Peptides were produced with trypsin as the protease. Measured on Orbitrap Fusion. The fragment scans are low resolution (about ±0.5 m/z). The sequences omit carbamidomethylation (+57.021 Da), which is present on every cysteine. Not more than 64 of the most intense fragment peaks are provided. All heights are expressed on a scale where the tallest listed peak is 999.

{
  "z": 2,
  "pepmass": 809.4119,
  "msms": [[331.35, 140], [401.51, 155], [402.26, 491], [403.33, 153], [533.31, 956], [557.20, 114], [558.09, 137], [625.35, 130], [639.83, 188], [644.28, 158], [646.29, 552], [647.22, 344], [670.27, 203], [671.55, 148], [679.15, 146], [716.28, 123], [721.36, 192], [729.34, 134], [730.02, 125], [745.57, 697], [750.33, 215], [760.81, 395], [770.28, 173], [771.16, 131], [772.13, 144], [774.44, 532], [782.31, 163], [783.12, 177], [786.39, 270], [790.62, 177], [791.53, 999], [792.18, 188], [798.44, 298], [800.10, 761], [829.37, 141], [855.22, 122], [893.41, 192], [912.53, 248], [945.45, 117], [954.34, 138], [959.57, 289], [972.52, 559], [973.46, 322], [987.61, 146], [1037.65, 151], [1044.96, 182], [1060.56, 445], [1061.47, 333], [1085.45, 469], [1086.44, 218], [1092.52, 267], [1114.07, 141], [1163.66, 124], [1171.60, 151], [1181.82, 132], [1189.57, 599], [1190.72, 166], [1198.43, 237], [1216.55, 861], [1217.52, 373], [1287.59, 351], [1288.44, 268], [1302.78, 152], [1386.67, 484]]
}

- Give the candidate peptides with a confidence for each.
  GEEIETDVVLMAVGR
How sure: 99%

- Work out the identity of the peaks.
  y(5): 533.31
b(11): 1216.55
p-18^2: 800.10
y(7): 745.57
y(11): 1189.57
b(9): 972.52
y(6): 646.29
b(7): 774.44
y(4): 402.26
b(13): 1386.67
b(10): 1085.45
y(10): 1060.56
b(11) M+1: 1217.52
b(12): 1287.59
y(10) M+1: 1061.47
b(9) M+1: 973.46
y(9): 959.57
b(12) M+1: 1288.44
b(10) M+1: 1086.44
y(11) M+1: 1190.72
y(4) M+1: 403.33
y(12): 1302.78
y(11)-18: 1171.60
b(9)-18: 954.34
b(5): 558.09
y(13)^2: 716.28

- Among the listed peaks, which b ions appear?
  b5, b7, b9, b10, b11, b12 and b13.

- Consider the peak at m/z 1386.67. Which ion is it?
  The ion observed at m/z 1386.67 is b(13). It represents the first 13 residues (GEEIETDVVLMAV), charge 1+.

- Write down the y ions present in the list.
  y4, y5, y6, y7, y9, y10, y11, y12 and y13.

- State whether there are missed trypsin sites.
  None.